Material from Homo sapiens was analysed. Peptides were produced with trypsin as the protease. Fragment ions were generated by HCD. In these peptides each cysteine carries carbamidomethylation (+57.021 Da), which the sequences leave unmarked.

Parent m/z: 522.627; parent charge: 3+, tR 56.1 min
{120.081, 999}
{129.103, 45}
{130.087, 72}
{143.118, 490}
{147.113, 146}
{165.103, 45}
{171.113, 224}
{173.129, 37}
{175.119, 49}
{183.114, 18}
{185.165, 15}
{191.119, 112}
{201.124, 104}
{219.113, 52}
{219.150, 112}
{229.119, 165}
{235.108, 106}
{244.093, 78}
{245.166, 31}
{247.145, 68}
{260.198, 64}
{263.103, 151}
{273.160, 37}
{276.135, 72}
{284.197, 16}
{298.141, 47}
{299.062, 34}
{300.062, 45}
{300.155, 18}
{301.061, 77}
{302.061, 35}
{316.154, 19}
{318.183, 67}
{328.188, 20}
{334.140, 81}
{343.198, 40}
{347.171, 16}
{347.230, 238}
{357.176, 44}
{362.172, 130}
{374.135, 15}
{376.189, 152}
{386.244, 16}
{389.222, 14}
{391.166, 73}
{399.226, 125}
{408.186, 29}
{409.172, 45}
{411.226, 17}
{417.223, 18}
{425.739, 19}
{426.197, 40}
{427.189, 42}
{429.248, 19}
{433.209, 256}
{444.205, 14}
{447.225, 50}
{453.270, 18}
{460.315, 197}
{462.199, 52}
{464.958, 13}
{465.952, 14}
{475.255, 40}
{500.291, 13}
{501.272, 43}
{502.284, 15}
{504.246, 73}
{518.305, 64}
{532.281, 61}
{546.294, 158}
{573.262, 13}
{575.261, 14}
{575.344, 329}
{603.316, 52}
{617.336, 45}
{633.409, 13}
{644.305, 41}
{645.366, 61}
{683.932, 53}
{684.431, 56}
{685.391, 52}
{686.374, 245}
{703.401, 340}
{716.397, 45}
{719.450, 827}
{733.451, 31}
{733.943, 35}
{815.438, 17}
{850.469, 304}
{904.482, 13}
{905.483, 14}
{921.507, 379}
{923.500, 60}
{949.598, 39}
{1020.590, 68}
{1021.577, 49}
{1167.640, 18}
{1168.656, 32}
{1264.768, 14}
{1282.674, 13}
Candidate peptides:
- AVIDFVAFQDISIK, 99%
Calculated mass: 1564.8501 Da | Matched intensity: 73% | Protein match: Tumor necrosis factor receptor superfamily member 6B (TNFRSF6B, O95407) | Protein positions: 214-227 | Measured neutral mass: 1564.859 Da | Order not fixed by the main ion series: A1-V2
Fragment ions:
147.113  y1 +K
260.198  y2 +I
347.230  y3 +S
460.315  y4 +I
575.344  y5 +D
703.401  y6 +Q
850.469  y7 +F
425.739  y7^2
921.507  y8 +A
1167.640  y10 +FV
1282.674  y11 +D
171.113  b2 +AV
284.197  b3 +I
399.226  b4 +D
546.294  b5 +F
645.366  b6 +V
716.397  b7 +A
129.103  y1-H2O
130.087  y1-NH3
685.391  y6-H2O
686.374  y6-NH3
343.198  y6-H2O^2
417.223  y7-NH3^2
904.482  y8-NH3
143.118  a2
173.129  internal-IS-CO
183.114  internal-IS-H2O
191.119  internal-AF-CO
201.124  internal-IS
219.113  internal-AF
219.150  internal-FV-CO
229.119  internal-ID
235.108  internal-DF-CO
244.093  internal-QD
247.145  internal-FV
263.103  internal-DF
276.135  internal-FQ
298.141  internal-DIS-H2O
316.154  internal-DIS
318.183  internal-FVA
328.188  internal-VID
347.171  internal-AFQ
357.176  internal-QDI
362.172  internal-DFV
376.189  internal-IDF
391.166  internal-FQD
433.209  internal-DFVA
462.199  internal-AFQD
475.255  internal-VIDF
504.246  internal-FQDI
120.081  imm. F
905.483  y8-NH3+i